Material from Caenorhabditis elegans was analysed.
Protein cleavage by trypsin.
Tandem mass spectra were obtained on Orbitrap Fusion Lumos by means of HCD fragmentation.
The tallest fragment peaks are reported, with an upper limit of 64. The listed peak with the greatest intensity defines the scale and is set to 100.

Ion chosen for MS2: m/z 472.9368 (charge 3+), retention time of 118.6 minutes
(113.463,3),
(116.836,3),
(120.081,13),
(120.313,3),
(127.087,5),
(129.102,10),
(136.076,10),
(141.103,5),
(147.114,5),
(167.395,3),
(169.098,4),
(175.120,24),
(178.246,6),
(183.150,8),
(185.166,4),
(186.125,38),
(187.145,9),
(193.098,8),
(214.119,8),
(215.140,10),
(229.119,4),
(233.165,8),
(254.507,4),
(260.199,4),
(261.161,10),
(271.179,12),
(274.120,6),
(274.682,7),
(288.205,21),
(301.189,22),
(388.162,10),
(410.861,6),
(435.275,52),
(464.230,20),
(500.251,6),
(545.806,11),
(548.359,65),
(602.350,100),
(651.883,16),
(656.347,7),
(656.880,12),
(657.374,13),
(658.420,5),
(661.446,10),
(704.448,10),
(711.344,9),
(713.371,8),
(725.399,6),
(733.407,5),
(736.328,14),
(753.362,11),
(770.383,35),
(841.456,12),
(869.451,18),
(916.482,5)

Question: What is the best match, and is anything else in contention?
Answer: NVLRDDGVLFLR
Match probability: 99%

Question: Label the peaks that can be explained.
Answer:
| m/z | ion |
|---|---|
| 120.081 | imm(F) |
| 175.120 | y1+ |
| 186.125 | a2+ |
| 214.119 | b2+ |
| 233.165 | internal LF-CO |
| 261.161 | internal LF |
| 271.179 | y2-NH3+ |
| 274.682 | y4++ |
| 288.205 | y2+ |
| 435.275 | y3+ |
| 500.251 | internal LRDD |
| 545.806 | y9++ |
| 548.359 | y4+ |
| 602.350 | y10++ |
| 651.883 | y11++ |
| 704.448 | y6+ |
| 753.362 | b7-NH3+ |
| 770.383 | b7+ |
| 841.456 | a8+ |
| 869.451 | b8+ |

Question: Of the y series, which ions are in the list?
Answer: y1, y2, y3, y4, y6, y9, y10 and y11.

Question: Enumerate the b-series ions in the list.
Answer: b2, b7 and b8.

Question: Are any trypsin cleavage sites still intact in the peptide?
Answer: Number missed: 1, directly after R4.

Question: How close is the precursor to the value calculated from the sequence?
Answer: The m/z calculates to 472.9368, so the error is +0.1 ppm.